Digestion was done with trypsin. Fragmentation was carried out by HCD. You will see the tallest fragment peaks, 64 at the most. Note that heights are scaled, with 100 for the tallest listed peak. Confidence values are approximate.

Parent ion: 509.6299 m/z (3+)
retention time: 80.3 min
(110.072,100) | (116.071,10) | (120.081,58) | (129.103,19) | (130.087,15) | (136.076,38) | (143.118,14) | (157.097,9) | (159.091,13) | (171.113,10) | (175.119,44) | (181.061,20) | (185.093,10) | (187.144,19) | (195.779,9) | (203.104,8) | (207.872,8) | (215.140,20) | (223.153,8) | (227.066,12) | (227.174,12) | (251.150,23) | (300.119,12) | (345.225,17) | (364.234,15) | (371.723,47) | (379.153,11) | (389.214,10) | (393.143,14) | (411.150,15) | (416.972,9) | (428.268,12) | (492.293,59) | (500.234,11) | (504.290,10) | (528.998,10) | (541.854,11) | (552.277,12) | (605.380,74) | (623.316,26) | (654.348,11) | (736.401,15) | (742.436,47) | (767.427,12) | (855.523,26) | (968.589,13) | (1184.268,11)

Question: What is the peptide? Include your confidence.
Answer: QDTTLLLHLFGLR - 99%

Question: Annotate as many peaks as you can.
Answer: 110.07 (imm(H)), 120.08 (imm(F)), 143.12 (int GL-CO), 171.11 (int GL), 175.12 (y1), 185.09 (int TT-H2O), 187.14 (int TL-CO), 203.10 (int TT), 215.14 (int TL), 227.07 (b2-NH3), 227.17 (int LL), 251.15 (int LH), 345.23 (y3), 364.23 (int LLH), 371.72 (y6 2+), 428.27 (y7 2+), 492.29 (y4), 605.38 (y5), 654.35 (b6-H2O), 742.44 (y6), 767.43 (b7-H2O), 855.52 (y7)

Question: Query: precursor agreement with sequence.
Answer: m/z calculated: 509.6278. Resulting error: +4.1 ppm.

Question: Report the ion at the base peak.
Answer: m/z 110.072 corresponds to imm(H), i.e. the immonium ion of histidine.